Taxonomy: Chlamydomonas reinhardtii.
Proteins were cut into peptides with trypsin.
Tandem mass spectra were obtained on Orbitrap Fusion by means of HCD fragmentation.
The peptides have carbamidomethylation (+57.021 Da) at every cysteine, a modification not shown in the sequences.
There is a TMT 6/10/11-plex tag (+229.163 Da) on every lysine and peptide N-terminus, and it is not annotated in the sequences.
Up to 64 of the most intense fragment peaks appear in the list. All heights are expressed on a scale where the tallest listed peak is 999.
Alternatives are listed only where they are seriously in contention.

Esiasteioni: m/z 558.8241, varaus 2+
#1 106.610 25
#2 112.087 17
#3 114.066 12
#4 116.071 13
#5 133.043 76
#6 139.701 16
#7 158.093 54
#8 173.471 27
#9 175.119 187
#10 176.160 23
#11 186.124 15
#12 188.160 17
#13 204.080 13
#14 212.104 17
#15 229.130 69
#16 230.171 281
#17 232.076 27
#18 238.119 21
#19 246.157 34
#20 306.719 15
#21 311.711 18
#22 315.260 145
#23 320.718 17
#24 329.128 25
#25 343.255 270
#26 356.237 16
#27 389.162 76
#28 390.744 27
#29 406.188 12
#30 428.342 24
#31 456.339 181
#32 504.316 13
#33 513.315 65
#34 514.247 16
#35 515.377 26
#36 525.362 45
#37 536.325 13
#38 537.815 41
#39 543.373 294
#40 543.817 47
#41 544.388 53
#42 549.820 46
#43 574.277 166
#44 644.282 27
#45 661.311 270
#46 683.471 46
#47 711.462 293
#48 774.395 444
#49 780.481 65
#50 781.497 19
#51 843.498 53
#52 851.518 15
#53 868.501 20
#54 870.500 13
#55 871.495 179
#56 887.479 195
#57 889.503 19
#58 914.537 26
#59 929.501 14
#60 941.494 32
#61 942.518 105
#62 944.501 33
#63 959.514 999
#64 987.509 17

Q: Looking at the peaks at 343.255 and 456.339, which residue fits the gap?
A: The gap equals 113.084 and corresponds to leucine or isoleucine (L/I), which has a residue mass of 113.084.

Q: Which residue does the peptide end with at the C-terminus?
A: Arginine, i.e. R.

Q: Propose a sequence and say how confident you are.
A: LLSPACAR
How sure: 0.99

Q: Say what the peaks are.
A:
  112.087 Imm-R-NH3
  133.043 Imm-C(cam)
  158.093 y1-NH3
  175.119 y1
  204.080 internal-AC-CO
  229.130 y2-NH3
  230.171 whole tag
  232.076 internal-AC
  246.157 y2
  315.260 a1
  329.128 internal-PAC
  343.255 b1
  389.162 y3-NH3
  406.188 y3
  428.342 a2
  456.339 b2
  515.377 a3
  525.362 b3-H2O
  543.373 b3
  549.820 precursor-H2O 2+
  574.277 y5
  644.282 y6-NH3
  661.311 y6
  683.471 a5
  711.462 b5
  774.395 y7
  843.498 a6
  871.495 b6

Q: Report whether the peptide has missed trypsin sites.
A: It has none.

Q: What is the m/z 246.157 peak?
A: You are looking at y2 at m/z 246.157, which corresponds to the last 2 residues (AR), charge 1+.